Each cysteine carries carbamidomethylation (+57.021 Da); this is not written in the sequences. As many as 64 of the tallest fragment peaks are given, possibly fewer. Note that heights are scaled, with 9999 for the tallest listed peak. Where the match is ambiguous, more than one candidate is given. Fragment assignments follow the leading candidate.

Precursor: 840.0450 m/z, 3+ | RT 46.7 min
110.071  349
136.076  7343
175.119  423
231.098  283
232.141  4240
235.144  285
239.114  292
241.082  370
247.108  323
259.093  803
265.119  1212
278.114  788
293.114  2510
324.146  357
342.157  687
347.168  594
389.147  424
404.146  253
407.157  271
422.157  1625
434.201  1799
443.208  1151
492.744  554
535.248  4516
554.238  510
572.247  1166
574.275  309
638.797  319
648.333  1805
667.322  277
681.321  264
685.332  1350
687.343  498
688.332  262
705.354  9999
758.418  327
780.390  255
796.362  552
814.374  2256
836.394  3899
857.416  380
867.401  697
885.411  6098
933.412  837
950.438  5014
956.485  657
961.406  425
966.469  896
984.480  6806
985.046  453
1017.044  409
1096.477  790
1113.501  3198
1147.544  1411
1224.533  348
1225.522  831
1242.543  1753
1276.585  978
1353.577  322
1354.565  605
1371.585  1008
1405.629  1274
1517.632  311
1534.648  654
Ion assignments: imm(H) = 110.07 | imm(Y) = 136.08 | y1 = 175.12 | int. TE = 231.10 | y2 = 232.14 | int. HT = 239.11 | int. EE-H2O = 241.08 | int. EE = 259.09 | int. YE-CO = 265.12 | int. YN = 278.11 | int. YE = 293.11 | b3-H2O = 324.15 | b3 = 342.16 | y3 = 347.17 | int. EYN-H2O = 389.15 | int. YEE-H2O = 404.15 | int. EYN = 407.16 | int. YEE = 422.16 | y4 = 434.20 | b4 = 443.21 | b9^2 = 492.74 | y5 = 535.25 | b5-H2O = 554.24 | b5 = 572.25 | b10^2 = 574.28 | b11^2 = 638.80 | y6 = 648.33 | b6-H2O = 667.32 | b6 = 685.33 | y7-H2O = 687.34 | y7-NH3 = 688.33 | y7 = 705.35 | b7-H2O = 796.36 | b7 = 814.37 | y8 = 836.39 | a8 = 857.42 | b8-H2O = 867.40 | b8 = 885.41 | y9-NH3 = 933.41 | y9 = 950.44 | a9 = 956.49 | b9-H2O = 966.47 | b9 = 984.48 | y10-NH3 = 1096.48 | y10 = 1113.50 | b10 = 1147.54 | y11-H2O = 1224.53 | y11-NH3 = 1225.52 | y11 = 1242.54 | b11 = 1276.59 | y12-H2O = 1353.58 | y12-NH3 = 1354.57 | y12 = 1371.59 | b12 = 1405.63 | y13-NH3 = 1517.63 | y13 = 1534.65
Best candidate: GFHTELEAVYEEYNMGLTSDGR, very high
Modifications: none; Elemental formula: C109H160N28O39S; Monoisotopic mass: 2517.1118 Da; Bonds covered: 19 of 21; Measured neutral mass: 2517.113 Da; Residues the ladder does not order: G1-H3

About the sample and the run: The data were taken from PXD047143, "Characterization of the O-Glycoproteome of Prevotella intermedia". Taxonomy: Prevotella intermedia ATCC 25611 = DSM 20706. Sample conditions: strain: ATCC 25611. The digesting enzyme was trypsin. The measurements were made on Orbitrap Fusion Lumos.